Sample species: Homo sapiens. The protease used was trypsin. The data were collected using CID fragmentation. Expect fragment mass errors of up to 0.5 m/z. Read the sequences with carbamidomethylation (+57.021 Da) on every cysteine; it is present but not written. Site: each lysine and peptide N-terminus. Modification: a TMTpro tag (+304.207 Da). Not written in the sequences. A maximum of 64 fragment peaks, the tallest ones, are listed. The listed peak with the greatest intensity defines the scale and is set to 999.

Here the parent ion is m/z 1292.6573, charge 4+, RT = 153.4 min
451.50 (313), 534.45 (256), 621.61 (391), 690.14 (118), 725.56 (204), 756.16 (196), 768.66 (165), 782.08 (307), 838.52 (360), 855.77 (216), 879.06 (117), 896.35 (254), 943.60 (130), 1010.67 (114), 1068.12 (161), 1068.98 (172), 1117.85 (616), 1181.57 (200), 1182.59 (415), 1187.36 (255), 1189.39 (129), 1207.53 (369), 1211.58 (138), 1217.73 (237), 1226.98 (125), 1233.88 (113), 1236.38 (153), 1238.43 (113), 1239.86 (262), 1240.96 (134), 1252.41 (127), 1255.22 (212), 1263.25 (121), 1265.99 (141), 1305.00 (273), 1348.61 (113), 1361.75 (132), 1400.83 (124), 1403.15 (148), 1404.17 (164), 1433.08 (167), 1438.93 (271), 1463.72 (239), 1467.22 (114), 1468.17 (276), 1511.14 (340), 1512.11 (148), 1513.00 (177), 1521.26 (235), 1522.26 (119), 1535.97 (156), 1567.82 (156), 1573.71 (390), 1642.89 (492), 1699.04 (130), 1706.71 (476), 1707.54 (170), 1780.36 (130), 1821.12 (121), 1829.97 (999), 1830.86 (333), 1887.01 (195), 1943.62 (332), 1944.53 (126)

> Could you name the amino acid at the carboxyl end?
K, lysine.

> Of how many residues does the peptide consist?
Residues: 39.

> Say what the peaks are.
451.50 (y1) | 534.45 (b5^2+) | 621.61 (y3) | 690.14 (b8^2+) | 725.56 (b9^2+) | 756.16 (y11^2+) | 768.66 (y4) | 782.08 (b10^2+) | 855.77 (y5) | 879.06 (y13^2+) | 896.35 (b12^2+) | 1010.67 (b14^2+) | 1068.12 (b15^2+ or b5) | 1117.85 (b16^2+) | 1182.59 (b17^2+) | 1226.98 (y8) | 1305.00 (b19^2+) | 1348.61 (b20^2+) | 1403.15 (y22^2+) | 1433.08 (b9-17) | 1463.72 (b22^2+) | 1468.17 (y23^2+) | 1511.14 (y11) | 1512.11 (y11 isotope) | 1706.71 (b26^2+) | 1780.36 (b27^2+)

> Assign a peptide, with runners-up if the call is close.
TASAKPDVALLDTQDVENMSDDDGWQFVNLGDQQSFGIK
Confidence: 0.99
Could also be: none close